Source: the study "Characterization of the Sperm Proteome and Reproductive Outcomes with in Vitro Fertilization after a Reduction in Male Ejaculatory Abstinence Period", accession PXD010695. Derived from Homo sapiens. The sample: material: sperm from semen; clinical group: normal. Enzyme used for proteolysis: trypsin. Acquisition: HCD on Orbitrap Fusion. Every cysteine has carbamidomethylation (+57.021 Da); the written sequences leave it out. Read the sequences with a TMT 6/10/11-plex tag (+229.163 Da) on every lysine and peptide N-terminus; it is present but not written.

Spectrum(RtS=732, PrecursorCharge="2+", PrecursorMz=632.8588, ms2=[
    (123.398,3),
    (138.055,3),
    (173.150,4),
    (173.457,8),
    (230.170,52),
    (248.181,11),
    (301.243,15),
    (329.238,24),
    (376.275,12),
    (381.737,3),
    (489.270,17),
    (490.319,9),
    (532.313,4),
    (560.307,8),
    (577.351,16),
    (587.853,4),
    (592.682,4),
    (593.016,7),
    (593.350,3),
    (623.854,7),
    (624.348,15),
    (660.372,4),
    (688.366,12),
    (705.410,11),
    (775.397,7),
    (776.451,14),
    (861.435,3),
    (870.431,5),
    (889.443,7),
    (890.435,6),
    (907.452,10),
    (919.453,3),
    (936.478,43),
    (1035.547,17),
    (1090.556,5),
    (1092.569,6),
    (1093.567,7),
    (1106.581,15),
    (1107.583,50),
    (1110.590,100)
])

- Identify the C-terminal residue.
  Lysine (K).

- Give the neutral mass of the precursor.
  M = (m/z − 1.00728) × 2 = 1263.703 Da.

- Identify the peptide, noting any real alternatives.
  {"VCAQSNK": "99%"}

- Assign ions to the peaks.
  cleaved tag = 230.17 | a_1 = 301.24 | b_1 = 329.24 | y_1 = 376.28 | b_2 = 489.27 | y_2 = 490.32 | a_3 = 532.31 | b_3 = 560.31 | y_3 = 577.35 | p-H2O 2+ = 623.85 | p-NH3 2+ = 624.35 | a_4 = 660.37 | b_4 = 688.37 | y_4 = 705.41 | b_5 = 775.40 | y_5 = 776.45 | b_6 = 889.44 | y_6-NH3 = 919.45 | y_6 = 936.48

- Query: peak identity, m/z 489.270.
  The peak at m/z 489.270 belongs to b_2, i.e. the first 2 residues (VC), charge 1+.

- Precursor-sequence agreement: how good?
  With a calculated m/z of 632.8578, the error comes to +1.5 ppm.

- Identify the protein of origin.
  T-complex protein 1 subunit zeta-2 (CCT6B, Q92526), residues 281 to 287.

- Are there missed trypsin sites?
  No missed cleavages.